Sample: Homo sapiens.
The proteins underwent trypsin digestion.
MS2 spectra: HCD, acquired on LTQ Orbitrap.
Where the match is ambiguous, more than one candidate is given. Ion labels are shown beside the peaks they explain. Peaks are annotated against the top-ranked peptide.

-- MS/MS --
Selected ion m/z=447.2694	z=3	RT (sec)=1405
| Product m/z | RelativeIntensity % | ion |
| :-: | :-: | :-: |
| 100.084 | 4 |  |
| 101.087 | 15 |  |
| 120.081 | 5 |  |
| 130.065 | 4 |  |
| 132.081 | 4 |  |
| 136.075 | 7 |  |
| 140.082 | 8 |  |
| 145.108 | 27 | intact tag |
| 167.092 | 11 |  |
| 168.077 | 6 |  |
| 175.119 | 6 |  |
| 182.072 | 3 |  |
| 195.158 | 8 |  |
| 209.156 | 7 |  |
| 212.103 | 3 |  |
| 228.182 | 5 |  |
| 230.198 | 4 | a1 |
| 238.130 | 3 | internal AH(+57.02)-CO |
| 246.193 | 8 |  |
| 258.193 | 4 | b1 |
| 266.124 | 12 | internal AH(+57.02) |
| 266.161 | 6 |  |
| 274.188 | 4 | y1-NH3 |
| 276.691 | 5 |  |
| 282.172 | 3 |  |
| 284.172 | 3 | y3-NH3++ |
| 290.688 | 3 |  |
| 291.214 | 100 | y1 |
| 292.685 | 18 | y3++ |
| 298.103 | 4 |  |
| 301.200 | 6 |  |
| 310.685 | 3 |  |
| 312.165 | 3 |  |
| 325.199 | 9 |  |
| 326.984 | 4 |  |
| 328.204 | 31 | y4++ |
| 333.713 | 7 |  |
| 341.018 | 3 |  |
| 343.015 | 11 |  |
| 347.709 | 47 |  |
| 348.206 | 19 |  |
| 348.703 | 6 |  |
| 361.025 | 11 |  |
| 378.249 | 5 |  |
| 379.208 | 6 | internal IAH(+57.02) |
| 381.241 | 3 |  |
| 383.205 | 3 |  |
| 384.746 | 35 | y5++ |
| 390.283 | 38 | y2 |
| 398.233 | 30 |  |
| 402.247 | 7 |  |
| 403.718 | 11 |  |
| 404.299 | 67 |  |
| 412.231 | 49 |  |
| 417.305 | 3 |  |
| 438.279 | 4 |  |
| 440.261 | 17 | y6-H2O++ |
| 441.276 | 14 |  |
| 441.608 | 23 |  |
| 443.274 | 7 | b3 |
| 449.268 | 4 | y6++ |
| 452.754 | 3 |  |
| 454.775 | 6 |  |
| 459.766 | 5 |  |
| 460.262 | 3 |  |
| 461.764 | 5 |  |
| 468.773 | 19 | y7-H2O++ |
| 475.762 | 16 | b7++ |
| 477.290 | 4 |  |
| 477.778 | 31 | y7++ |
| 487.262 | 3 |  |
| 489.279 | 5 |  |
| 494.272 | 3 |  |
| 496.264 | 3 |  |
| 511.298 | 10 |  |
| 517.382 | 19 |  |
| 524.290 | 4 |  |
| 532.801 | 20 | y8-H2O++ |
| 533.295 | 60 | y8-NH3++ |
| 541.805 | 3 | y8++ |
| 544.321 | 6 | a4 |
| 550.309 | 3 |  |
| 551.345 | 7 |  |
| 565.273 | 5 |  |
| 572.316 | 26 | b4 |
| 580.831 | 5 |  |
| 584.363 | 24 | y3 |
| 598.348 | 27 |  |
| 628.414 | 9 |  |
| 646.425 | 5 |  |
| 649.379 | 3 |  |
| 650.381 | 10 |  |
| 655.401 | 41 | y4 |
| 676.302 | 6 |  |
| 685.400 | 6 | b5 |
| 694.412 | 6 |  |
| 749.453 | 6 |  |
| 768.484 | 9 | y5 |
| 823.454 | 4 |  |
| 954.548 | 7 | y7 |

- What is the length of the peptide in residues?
  Residues: 9.

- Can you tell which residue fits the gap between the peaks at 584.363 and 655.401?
  Peak-to-peak difference 71.038; matches alanine (A), residue mass 71.037.

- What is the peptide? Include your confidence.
  (+144.10)-LQGEIAH(+57.02)VK(+144.10), probability 90%

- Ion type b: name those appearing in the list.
  b1, b3, b4, b5 and b7.

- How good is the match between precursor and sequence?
  m/z (calc) = 447.2694; error = 0.0 ppm.

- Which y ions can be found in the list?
  y1, y2, y3, y4, y5, y6, y7 and y8.

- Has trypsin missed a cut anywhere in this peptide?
  None present.